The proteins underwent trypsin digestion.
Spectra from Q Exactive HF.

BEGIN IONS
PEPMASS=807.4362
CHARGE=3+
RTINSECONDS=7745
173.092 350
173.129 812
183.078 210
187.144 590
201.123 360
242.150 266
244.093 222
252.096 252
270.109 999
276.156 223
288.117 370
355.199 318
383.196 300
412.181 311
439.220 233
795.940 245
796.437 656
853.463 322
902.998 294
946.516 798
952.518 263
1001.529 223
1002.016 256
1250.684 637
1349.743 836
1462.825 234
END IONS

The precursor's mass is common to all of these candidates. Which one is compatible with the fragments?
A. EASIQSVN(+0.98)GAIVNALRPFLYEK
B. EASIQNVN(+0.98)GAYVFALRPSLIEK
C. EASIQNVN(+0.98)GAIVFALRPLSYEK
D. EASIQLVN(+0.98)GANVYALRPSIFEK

EASIQSVN(+0.98)GAIVNALRPFLYEK, choice A.

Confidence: 0.90
Annotated peaks: {"b3-18": 270.11, "y11": 1349.74, "SI-28 internal": 173.13, "y17(2+)": 946.52, "y6": 796.44, "y10": 1250.68, "b3": 288.12, "SI internal": 201.12, "a2": 173.09, "y15(2+)": 853.46, "b4-18": 383.20, "y16(2+)": 903.00, "IQ internal": 242.15, "y7": 952.52, "y18-17(2+)": 1002.02, "y14(2+)": 795.94, "y12": 1462.83, "y3": 439.22, "y2": 276.16, "y18-18(2+)": 1001.53, "N(+0.98)GA internal": 244.09, "b2-18": 183.08}